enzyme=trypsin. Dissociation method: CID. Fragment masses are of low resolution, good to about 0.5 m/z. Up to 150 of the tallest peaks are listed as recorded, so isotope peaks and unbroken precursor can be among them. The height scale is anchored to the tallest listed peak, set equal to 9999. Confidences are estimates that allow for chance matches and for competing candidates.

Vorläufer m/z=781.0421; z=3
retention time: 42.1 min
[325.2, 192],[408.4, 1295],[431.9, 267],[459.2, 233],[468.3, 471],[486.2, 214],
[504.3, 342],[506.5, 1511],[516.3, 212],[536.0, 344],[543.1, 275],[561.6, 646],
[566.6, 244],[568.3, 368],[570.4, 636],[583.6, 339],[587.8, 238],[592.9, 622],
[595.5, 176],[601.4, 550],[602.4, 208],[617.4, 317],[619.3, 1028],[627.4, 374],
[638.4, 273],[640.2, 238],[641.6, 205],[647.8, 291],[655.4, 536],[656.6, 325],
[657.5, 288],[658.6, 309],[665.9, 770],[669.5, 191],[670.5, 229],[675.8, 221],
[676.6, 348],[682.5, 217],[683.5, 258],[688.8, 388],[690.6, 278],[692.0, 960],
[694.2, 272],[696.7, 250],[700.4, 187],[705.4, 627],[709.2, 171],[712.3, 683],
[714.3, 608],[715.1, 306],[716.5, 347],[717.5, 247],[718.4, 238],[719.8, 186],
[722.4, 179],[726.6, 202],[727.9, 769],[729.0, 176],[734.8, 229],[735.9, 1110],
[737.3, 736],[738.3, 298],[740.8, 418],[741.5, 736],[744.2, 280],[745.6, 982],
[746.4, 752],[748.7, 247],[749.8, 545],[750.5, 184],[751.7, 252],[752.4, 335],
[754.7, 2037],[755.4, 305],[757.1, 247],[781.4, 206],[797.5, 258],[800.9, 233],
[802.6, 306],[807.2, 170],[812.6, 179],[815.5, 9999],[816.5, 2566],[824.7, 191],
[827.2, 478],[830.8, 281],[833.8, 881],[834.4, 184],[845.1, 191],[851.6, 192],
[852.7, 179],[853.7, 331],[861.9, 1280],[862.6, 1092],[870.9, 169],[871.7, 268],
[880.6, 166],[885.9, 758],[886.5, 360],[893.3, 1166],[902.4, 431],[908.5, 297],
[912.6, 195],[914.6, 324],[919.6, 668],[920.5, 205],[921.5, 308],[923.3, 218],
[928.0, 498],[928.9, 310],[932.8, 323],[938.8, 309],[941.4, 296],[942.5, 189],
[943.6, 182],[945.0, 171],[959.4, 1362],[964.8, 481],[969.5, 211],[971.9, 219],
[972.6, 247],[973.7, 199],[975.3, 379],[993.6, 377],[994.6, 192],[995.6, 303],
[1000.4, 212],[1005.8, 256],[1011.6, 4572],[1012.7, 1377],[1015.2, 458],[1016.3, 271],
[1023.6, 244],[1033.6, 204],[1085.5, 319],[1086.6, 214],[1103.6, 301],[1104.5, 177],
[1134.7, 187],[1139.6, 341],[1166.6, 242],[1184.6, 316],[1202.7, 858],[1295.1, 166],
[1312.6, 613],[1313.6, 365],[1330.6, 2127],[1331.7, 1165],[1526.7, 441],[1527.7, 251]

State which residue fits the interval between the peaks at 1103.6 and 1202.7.
A residue mass of 99.1, that of valine (V), matches the observed gap of 99.1.

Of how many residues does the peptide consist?
The peptide has 25 residues.

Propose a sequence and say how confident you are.
STDSLDGPGEGSVQPVPTTGGPGTK (very strong)

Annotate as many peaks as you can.
y6: 516.3
y7: 617.4
y9: 815.5
y9++: 408.4
y10: 914.6
y11: 1011.6
y11++: 506.5
y12: 1139.6
y12++: 570.4
y15++: 692.0
y18++: 833.8
y19++: 861.9
b5: 504.3
b6: 619.3
b10: 959.4
b12: 1103.6
b13: 1202.7
b14: 1330.6
b16: 1526.7
y11-H2O: 993.6
b5-H2O: 486.2
b10-H2O: 941.4
y9 M+1: 816.5
b10-H2O M+1: 942.5
y11-H2O M+1: 994.6
y11 M+1: 1012.7
b12 M+1: 1104.5
b14 M+1: 1331.7
b16 M+1: 1527.7

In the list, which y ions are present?
y6, y7, y9, y10, y11, y12, y15, y18 and y19.

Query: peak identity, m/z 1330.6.
For m/z 1330.6, the assignment is b14: the first 14 residues (STDSLDGPGEGSVQ), charge 1+.

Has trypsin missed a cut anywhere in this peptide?
It has none.

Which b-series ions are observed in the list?
b5, b6, b10, b12, b13, b14 and b16.